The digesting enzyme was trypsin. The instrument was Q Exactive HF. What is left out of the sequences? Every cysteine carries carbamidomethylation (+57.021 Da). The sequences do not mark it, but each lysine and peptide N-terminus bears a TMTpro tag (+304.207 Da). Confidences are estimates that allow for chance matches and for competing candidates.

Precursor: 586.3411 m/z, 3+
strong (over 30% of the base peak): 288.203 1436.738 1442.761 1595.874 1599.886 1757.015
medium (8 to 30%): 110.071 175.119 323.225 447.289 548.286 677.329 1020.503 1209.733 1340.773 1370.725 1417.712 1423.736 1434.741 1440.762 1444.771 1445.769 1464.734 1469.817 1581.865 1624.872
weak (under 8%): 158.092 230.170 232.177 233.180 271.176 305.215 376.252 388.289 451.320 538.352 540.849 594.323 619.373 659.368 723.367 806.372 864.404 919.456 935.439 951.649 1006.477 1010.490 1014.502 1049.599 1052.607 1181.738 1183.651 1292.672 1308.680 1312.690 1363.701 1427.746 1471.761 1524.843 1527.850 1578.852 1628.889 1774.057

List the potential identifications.
KTLEEMELR, 99%

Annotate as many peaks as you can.
y1 175.119; y2 288.203; y4 548.286; y5 677.329; y6 806.372; y7 919.456; y8 1020.503; b3 951.649; b4(2+) 540.849; b5 1209.733; b6 1340.773; b7 1469.817; y1-NH3 158.092; y2-NH3 271.176; a5 1181.738; precursor 1757.015; tag ion 305.215

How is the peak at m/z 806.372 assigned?
It is y6 at m/z 806.372: the last 6 residues (EEMELR), charge 1+.

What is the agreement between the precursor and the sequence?
-2.0 ppm, based on a calculated m/z of 586.3423.

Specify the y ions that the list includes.
y1, y2, y4, y5, y6, y7 and y8.

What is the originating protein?
ERC protein 2 (Erc2, Q8K3M6), residues 282 to 290 (not unique: other genes encoding it, 2).